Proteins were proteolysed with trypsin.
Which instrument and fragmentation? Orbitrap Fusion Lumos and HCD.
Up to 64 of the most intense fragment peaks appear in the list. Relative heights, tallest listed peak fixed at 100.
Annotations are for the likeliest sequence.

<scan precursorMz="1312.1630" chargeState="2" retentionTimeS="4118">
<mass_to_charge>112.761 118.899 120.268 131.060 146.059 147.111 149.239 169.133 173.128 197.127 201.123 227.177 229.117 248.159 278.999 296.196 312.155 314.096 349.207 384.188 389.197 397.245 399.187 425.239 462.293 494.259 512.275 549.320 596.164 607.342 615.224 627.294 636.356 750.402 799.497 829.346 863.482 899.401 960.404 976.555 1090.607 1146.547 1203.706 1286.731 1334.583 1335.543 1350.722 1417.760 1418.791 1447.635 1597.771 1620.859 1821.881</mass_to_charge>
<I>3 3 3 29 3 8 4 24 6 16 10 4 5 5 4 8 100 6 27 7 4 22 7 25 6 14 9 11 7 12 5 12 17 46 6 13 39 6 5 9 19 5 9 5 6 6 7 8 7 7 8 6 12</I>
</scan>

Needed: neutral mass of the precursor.
It comes to 2622.311 Da, via (m/z − 1.00728) × 2.

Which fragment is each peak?
PVD internal (312.155), y7 (750.402), y8 (863.482), y3 (349.207), IPVD internal (425.239), SIPV internal (397.245), y10 (1090.607), y6 (636.356), PVDISD internal (627.294), b6-H2O (607.342), y17-CH4SO (1821.881), y5 (549.320), b2 (201.123), y9 (976.555), PVDIS internal (512.275), y11 (1203.706), b3-H2O (296.196), y13-CH4SO (1417.760), y1 (147.111), y12 (1350.722), y4 (462.293), a2 (173.128), y12-CH4SO (1286.731), y2 (248.159), y21-H2O²⁺ (1146.547)

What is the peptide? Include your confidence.
1. ISIPVDISDSDMM(+15.99)LNIINSSITTK: fairly confident
2. ISIPVDISDSDM(+15.99)MLNIINSSITTK: doubtful
The doubt is over which residue is modified.

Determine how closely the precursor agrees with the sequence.
Since the calculated m/z is 1312.1639, the error works out to -0.7 ppm.

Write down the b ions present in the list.
b2.

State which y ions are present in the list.
y1, y2, y3, y4, y5, y6, y7, y8, y9, y10, y11 and y12.